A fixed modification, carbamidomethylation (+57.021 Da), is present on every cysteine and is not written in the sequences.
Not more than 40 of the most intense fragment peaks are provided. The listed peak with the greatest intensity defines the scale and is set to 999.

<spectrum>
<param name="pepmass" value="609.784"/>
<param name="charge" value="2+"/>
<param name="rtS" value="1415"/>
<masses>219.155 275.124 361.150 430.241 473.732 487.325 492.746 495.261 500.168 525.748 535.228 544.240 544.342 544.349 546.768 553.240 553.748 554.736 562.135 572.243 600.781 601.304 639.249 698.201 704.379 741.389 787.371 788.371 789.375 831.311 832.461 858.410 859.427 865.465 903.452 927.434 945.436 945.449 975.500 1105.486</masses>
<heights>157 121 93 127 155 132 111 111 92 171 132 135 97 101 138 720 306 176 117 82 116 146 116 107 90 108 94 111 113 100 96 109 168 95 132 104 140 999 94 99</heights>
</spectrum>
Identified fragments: y5 487.325, y6 544.349, y7 787.371, y8 858.410, y9 945.449, y10 1105.486, y10²⁺ 553.240, b3 361.150, b7 831.311, y9-H2O 927.434, y10-H2O²⁺ 544.240, prec-H2O²⁺ 600.781, internal CSAY(ph) 562.135
Peptide: LCSAY(ph)GVVAAK (prob. 99%)
Formula: C50H84N13O18PS; Calculated monoisotopic mass: 1217.5516 Da; Cleavages seen: 7 of 10; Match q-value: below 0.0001; Protein's organism: Homo sapiens; Order not fixed by the main ion series: V8-K11

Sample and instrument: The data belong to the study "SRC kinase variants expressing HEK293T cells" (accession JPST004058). Organism of origin: Homo sapiens. Conditions of this sample: strain: HEK293T; material: cell lysate; extract: TiO2 phosphopeptide enrichment. Proteolysis was carried out with trypsin.